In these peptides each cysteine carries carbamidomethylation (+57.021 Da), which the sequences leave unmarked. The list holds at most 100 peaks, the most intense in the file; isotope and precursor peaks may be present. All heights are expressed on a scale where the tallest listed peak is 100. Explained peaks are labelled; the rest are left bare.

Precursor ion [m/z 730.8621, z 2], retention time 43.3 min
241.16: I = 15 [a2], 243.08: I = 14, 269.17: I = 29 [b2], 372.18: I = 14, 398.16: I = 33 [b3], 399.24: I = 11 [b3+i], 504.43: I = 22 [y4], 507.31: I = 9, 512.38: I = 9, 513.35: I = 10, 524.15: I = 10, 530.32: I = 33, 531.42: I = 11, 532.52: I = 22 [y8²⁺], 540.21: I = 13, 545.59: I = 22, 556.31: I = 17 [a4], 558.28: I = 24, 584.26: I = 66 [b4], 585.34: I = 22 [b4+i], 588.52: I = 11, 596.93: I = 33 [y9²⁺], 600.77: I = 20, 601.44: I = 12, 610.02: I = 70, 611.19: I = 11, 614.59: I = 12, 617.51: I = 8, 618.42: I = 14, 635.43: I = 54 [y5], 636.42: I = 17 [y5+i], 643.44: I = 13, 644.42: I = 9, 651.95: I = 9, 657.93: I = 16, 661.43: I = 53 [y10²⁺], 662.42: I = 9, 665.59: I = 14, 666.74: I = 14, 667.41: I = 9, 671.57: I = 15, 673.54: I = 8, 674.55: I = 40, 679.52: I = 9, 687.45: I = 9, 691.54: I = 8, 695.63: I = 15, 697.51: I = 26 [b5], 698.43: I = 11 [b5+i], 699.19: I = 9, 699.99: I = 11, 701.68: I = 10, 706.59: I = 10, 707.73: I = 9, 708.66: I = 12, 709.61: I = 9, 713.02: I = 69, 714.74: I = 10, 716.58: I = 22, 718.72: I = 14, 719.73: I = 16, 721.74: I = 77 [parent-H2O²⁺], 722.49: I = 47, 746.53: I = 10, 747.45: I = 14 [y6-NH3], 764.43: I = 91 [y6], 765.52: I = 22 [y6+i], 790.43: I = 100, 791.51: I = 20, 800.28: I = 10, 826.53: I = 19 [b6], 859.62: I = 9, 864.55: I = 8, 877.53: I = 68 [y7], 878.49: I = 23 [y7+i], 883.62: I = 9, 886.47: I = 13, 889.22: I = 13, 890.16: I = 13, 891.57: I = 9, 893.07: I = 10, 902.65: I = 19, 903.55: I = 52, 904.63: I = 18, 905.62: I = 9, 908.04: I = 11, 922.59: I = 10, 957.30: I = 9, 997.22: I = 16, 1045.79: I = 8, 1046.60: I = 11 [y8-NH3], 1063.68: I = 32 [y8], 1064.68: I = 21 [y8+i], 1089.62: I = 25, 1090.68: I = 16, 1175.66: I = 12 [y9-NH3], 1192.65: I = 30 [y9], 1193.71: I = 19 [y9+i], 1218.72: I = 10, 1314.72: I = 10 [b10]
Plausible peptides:
1) (+26)-LEEWIEMSNRK (fairly confident)
Mods: an acetaldehyde adduct on the N-terminus; Calculated mass: 1459.7129 Da; Intensity explained: 42%; Protein: General stress protein 13 (yugI, P80870); Stretches of unproven order: S8-R10

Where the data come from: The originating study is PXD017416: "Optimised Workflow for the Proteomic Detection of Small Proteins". organism=Bacillus subtilis subsp. subtilis str. 168. Recorded for this sample: strain: 168 trp+; material: cells (intracellular proteins); extract: Lys-C digest; method: LTQ Orbitrap Elite, CID. Fragmentation method: CID. Fragment tolerance: 0.5 m/z.